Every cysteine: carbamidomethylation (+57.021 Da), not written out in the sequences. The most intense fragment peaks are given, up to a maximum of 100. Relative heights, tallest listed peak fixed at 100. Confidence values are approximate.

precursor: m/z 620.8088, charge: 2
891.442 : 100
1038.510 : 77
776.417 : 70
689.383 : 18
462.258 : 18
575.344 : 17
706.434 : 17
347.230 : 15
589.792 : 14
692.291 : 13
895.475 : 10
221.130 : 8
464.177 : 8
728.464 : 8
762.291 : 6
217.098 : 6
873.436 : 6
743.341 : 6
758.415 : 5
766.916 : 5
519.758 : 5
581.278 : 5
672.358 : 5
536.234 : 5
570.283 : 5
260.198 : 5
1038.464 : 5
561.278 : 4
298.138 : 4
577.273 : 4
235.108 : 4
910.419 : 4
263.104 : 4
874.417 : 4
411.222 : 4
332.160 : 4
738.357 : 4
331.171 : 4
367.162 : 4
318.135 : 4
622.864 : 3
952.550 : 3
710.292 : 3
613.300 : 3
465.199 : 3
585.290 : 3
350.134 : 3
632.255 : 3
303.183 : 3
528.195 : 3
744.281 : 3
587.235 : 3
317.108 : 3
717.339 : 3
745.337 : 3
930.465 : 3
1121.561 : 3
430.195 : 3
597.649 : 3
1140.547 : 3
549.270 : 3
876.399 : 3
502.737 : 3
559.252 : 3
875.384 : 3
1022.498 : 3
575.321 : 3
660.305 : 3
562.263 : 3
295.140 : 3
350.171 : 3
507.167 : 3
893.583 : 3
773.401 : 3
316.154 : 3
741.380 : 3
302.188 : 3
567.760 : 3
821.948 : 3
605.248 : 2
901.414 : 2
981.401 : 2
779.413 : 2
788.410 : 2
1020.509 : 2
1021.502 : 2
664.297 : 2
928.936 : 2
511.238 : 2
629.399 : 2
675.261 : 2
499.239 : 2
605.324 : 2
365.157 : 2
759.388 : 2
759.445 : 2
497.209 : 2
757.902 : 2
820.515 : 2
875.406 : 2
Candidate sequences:
1. TTFDSNLDSLK - very strong
Mods: none | Formula: C53H85N13O21 | Theoretical neutral mass: 1239.5983 Da | Share of listed intensity explained: 58%
Fragment annotation:
891.442  y8
1038.510  y9
776.417  y7
689.383  y6
462.258  y4
575.344  y5
347.230  y3
464.177  FDSN internal
873.436  y8-H2O
519.758  y9(2+)
672.358  y6-NH3
570.283  y10(2+)
260.198  y2
561.278  y10-H2O(2+)
235.108  FD-CO internal
263.104  FD internal
874.417  y8-NH3
332.160  b3-H2O
465.199  b4
350.134  FDS internal
317.108  DSN internal
430.195  DSNL internal
350.171  b3
1020.509  y9-H2O
759.388  y7-NH3

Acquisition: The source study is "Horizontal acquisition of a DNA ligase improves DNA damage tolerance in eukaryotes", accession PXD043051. The material is from Adineta vaga. Conditions of this sample: material: whole animal soluble protein extract. enzyme=trypsin. These spectra were measured on timsTOF Pro.